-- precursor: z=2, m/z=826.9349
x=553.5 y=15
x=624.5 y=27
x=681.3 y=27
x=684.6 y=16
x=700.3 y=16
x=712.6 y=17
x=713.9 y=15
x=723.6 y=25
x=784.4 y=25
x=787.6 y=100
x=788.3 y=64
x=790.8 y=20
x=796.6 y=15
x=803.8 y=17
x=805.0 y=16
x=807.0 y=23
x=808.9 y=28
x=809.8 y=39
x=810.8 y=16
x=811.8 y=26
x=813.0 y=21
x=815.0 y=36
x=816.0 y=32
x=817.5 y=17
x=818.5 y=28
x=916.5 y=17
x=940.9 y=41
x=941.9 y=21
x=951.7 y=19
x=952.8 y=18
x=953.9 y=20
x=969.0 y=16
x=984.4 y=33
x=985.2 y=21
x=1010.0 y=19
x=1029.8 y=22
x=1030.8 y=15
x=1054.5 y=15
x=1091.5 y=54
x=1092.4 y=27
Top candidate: LIAEFQDLVANYTR
How sure: fairly high, 90%
Modifications: none
Mass error: -1.0 ppm
Explained intensity: 15%
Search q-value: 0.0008
Taxon: Selaginella moellendorffii
Precursor neutral mass: 1651.855 Da
Order not shown by the fragments: L1-Q6, N11-R14
Ion assignments: 553.5 (y4), 624.5 (y5), 684.6 (b6-H2O), 723.6 (y6), 817.5 (b7), 951.7 (y8), 1029.8 (b9), 1030.8 (b9 isotope)

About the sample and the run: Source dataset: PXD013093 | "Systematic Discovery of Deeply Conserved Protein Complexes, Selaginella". The sample under study is from Selaginella moellendorffii. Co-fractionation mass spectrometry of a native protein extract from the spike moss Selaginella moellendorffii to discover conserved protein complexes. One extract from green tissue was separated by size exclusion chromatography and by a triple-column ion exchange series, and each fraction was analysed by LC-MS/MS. Sample conditions: run type: fraction series; material: green tissue; extract: native protein extract, size exclusion chromatography; fraction: SEC fraction 23. Proteolytic enzyme: trypsin. The instrument in this experiment was Orbitrap Fusion Lumos. Fragment tolerance: 0.5 m/z.